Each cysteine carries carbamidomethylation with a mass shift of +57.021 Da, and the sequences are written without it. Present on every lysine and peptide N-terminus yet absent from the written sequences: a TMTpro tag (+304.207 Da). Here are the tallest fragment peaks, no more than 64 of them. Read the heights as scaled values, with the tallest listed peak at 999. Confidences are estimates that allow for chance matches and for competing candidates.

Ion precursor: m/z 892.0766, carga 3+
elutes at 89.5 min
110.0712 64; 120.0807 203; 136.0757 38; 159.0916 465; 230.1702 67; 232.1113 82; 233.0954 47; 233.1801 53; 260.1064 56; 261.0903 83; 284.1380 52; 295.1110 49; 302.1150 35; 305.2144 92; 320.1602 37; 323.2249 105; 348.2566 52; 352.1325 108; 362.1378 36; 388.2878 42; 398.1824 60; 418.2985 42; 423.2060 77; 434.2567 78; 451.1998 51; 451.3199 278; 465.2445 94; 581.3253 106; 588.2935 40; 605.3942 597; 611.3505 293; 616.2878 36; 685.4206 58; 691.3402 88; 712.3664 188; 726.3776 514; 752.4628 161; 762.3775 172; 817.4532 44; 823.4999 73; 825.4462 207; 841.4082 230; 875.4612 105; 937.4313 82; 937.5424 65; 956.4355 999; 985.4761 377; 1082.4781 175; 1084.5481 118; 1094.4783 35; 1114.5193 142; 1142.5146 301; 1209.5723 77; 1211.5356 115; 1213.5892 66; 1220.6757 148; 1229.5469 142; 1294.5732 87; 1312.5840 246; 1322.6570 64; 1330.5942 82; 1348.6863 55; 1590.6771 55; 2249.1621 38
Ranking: {"EFMEDWSTMEVCVDCK": "high, 99%"}
Modified residues: only the fixed ones; Formula: C102[13C]14H178N22[15N]4O37S4; Monoisotopic mass: 2673.2080 Da; Intensity explained: 64%; Cleavages seen: 15 of 15; Source protein: Spire-type actin nucleation factor 1 (Spire1, A0A0G2JZR0); Neutral mass: 2673.208 Da; Order not fixed by the main ion series: none
Interpreted peaks:
110.0712 64 (n/a); 120.0807 203 (imm(F)); 136.0757 38 (n/a); 159.0916 465 (imm(W)); 230.1702 67 (n/a); 232.1113 82 (internal VC-CO); 233.0954 47 (internal TM); 233.1801 53 (n/a); 260.1064 56 (internal VC); 261.0903 83 (internal ME); 284.1380 52 (n/a); 295.1110 49 (n/a); 302.1150 35 (internal DW); 305.2144 92 (whole tag); 320.1602 37 (n/a); 323.2249 105 (n/a); 348.2566 52 (n/a); 352.1325 108 (n/a); 362.1378 36 (internal TME); 388.2878 42 (n/a); 398.1824 60 (n/a); 418.2985 42 (n/a); 423.2060 77 (n/a); 434.2567 78 (b1); 451.1998 51 (n/a); 451.3199 278 (y1); 465.2445 94 (n/a); 581.3253 106 (b2); 588.2935 40 (n/a); 605.3942 597 (n/a); 611.3505 293 (y2); 616.2878 36 (n/a); 685.4206 58 (n/a); 691.3402 88 (n/a); 712.3664 188 (b3); 726.3776 514 (y3); 752.4628 161 (n/a); 762.3775 172 (n/a); 817.4532 44 (n/a); 823.4999 73 (n/a); 825.4462 207 (y4); 841.4082 230 (b4); 875.4612 105 (n/a); 937.4313 82 (n/a); 937.5424 65 (n/a); 956.4355 999 (b5); 985.4761 377 (y5); 1082.4781 175 (n/a); 1084.5481 118 (y6); 1094.4783 35 (n/a); 1114.5193 142 (a6); 1142.5146 301 (b6); 1209.5723 77 (n/a); 1211.5356 115 (b7-H2O); 1213.5892 66 (y7); 1220.6757 148 (n/a); 1229.5469 142 (b7); 1294.5732 87 (n/a); 1312.5840 246 (b8-H2O); 1322.6570 64 (n/a); 1330.5942 82 (b8); 1348.6863 55 (n/a); 1590.6771 55 (b10); 2249.1621 38 (n/a)

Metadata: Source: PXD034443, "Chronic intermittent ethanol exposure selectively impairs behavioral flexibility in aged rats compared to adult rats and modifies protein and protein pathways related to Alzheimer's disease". Sampled organism(s): Rattus norvegicus. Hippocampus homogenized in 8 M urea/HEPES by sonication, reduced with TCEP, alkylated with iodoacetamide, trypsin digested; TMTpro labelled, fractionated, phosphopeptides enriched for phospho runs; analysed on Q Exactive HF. Recorded for this sample: material: hippocampus; time: aged (70 weeks old at start); tmt mix: ethanol gavage and water gavage rats; fraction: 19. Proteolytic enzyme: trypsin. Instrument used: Q Exactive HF.